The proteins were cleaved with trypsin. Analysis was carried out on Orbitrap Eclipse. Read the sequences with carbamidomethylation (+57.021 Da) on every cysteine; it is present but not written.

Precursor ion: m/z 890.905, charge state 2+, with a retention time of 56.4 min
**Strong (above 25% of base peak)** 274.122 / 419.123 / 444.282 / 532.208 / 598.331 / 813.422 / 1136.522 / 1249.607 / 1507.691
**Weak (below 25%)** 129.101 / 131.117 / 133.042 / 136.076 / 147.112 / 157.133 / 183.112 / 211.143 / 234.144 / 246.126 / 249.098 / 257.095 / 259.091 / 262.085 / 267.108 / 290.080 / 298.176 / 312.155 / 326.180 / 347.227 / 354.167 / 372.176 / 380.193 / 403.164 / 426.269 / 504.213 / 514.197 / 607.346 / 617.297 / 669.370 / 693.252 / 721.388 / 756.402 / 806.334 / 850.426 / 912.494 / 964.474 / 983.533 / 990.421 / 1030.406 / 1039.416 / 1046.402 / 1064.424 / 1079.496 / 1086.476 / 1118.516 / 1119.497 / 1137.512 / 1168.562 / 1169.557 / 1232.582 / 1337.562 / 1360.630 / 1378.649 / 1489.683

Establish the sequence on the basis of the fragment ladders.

With a charge of 2+, the precursor at m/z 890.905 amounts to 1779.795 Da as a neutral molecule.

y series, read from the C-terminus, starting from water plus a proton (19.018):
y1 147.112: +128.094 = K
y2 234.144: +87.032 = S
y3 347.227: +113.083 = L/I
y4 444.282: +97.055 = P
y5 607.346: +163.064 = Y
y6 721.388: +114.042 = N
y7 850.426: +129.038 = E
y8 964.474: +114.048 = N
y9 1079.496: +115.022 = D
y10 1136.522: +57.026 = G
y11 1249.607: +113.085 = L/I
y12 1378.649: +129.042 = E
y13 1507.691: +129.042 = E
What is left from the last y ion to MH+: 273.11 = possibly C(+57.02) + L/I, or S + W

b-ion ladder, read starting at the N-terminus, from a single proton (1.007):
b2 274.122: +273.115 = possibly C(+57.02) + L/I, or S + W
b3 403.164: +129.042 = E
b4 532.208: +129.044 = E

What the steps support is [gap 273.115]EELGDNENYPLSK; they leave the rest open. Read L as L or I.

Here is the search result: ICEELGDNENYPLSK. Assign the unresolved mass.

The gap of 273.115 is IC(cam), calculated 273.115.
Peptide mass: 1779.799 Da (calculated).

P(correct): 99%
Annotated peaks: y(1)-H2O at 129.101, immonium C(cam) at 133.042, immonium Y at 136.076, y(1) at 147.112, internal PL at 211.143, y(2) at 234.144, a(2) at 246.126, internal EE at 259.091, internal CE-CO at 262.085, b(2) at 274.122, internal CE at 290.080, internal PLS at 298.176, y(3) at 347.227, internal EEL-H2O at 354.167, internal EEL at 372.176, b(3) at 403.164, internal CEE at 419.123, y(4)-H2O at 426.269, y(4) at 444.282, a(4) at 504.213, b(4)-H2O at 514.197, b(4) at 532.208, y(5) at 607.346, y(6) at 721.388, y(7) at 850.426, y(8) at 964.474, y(9) at 1079.496, y(10)-H2O at 1118.516, y(10)-NH3 at 1119.497, y(10) at 1136.522, y(11)-NH3 at 1232.582, y(11) at 1249.607, y(12)-H2O at 1360.630, y(12) at 1378.649, y(13)-H2O at 1489.683, y(13) at 1507.691